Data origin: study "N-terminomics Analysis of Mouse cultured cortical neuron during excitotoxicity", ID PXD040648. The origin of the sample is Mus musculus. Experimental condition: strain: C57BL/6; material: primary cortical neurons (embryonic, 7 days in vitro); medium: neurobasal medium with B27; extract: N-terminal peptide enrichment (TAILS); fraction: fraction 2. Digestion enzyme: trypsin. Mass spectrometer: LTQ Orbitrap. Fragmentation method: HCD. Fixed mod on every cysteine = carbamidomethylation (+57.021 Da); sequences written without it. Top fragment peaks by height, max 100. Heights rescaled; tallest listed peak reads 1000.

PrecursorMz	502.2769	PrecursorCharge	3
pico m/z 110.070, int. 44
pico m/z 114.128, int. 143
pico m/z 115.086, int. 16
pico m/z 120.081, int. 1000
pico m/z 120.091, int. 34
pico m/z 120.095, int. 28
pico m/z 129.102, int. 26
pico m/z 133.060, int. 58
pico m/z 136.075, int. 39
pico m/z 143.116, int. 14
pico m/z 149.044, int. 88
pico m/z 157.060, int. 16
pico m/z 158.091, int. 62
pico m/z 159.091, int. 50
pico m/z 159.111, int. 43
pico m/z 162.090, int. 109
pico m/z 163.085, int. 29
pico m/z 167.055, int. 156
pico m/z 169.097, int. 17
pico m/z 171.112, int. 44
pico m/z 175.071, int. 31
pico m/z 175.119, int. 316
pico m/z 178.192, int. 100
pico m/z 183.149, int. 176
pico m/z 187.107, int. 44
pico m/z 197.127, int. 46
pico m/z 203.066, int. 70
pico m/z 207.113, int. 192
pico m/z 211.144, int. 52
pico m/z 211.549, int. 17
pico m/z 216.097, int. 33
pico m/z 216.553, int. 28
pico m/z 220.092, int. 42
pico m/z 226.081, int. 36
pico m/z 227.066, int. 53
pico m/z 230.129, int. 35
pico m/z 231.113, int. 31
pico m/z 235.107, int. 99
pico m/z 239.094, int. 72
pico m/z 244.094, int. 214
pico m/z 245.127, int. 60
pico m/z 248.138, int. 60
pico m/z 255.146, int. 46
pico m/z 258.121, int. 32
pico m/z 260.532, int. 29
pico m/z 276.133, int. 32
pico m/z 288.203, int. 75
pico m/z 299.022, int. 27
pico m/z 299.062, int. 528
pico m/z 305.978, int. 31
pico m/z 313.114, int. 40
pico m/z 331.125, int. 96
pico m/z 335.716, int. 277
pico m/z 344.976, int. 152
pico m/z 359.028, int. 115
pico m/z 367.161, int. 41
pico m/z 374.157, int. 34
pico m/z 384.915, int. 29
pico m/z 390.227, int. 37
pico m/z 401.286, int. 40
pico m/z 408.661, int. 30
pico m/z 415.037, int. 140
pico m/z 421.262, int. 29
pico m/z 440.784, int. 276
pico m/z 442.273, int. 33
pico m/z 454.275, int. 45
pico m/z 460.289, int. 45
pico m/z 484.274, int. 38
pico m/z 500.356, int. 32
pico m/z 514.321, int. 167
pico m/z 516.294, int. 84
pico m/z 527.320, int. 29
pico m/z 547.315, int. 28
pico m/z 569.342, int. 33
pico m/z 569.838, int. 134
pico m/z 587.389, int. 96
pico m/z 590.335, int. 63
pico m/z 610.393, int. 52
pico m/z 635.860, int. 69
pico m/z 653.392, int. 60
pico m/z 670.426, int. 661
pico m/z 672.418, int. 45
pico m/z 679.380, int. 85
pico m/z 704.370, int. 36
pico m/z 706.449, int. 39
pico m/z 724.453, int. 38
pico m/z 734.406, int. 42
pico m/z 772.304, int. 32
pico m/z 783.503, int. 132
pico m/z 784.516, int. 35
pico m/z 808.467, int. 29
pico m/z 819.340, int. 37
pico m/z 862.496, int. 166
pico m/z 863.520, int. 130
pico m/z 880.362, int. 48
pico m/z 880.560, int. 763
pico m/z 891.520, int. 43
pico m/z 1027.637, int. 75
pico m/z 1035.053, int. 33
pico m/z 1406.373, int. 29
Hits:
  FSDQFPLPLK[Dimethyl]ER - high, 90%
Mods: dimethylation on K10
Elemental formula: C71H109N17O19
Precursor mass error: +0.2 ppm
Share of listed intensity explained: 58%
Backbone bonds with an ion: 8 of 11
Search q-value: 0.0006
Protein match: Transportin-1 (Tnpo1, Q8BFY9)
Neutral mass: 1503.809 Da
Assigned peaks: 175.119: y1 | 460.289: y3 | 670.426: y5 | 335.716: y5(2+) | 783.503: y6 | 880.560: y7 | 440.784: y7(2+) | 1027.637: y8 | 514.321: y8(2+) | 635.860: y10(2+) | 679.380: y11(2+) | 235.107: b2 | 158.091: y1-NH3 | 442.273: y3-H2O | 653.392: y5-NH3 | 863.520: y7-NH3 | 569.342: y9-H2O(2+) | 569.838: y9-NH3(2+) | 207.113: a2 | 175.071: int. SD-CO | 183.149: int. PL-CO | 203.066: int. SD | 211.144: int. PL | 216.097: int. DQ-CO | 244.094: int. DQ | 245.127: int. FP | 248.138: int. QF-CO | 276.133: int. QF | 313.114: int. SDQ-H2O | 331.125: int. SDQ | 706.449: int. PLPLK[Dimethyl]E | 120.081: immonium F